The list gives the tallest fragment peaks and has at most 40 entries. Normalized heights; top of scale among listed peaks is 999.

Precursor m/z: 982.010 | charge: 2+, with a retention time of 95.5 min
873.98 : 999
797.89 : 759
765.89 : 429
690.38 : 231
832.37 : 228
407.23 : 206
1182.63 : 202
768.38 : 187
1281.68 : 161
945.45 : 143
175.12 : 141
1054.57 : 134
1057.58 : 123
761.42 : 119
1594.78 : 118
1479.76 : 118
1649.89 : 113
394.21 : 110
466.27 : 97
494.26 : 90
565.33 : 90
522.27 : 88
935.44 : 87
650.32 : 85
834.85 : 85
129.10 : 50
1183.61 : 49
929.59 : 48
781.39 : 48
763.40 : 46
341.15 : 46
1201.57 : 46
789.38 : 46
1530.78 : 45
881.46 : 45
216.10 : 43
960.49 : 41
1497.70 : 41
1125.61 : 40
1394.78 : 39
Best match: SEPPSALVGAGHVAPVSPYK, 99%
Molecular formula: C89H139N23O27 | Calculated mass: 1962.0211 Da | Matched intensity: 42% | Backbone bonds with an ion: 10 of 19 | Protein: Zinc finger protein 703 (ZNF703, Q9H7S9) | Protein's organism: Homo sapiens | Neutral mass: 1962.005 Da
Explained peaks:
407.23 y3
494.26 y4
690.38 y6
761.42 y7
1054.57 y10
1125.61 y11
1182.63 y12
1394.78 y14
1649.89 y17
873.98 y18^2+
129.10 y1-H2O
763.40 b8-H2O
466.27 int PPSAL
565.33 int PPSALV

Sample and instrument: The sample comes from Homo sapiens. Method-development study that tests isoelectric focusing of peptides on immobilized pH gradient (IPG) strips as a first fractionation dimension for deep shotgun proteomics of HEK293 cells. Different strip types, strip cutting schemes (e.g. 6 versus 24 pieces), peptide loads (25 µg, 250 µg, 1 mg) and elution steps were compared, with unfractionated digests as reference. Sample details: run type: fraction series; strain: HEK293; material: cells; dose: 250 µg peptide; fraction: 06. Protein cleavage by trypsin. Fragmentation used: HCD.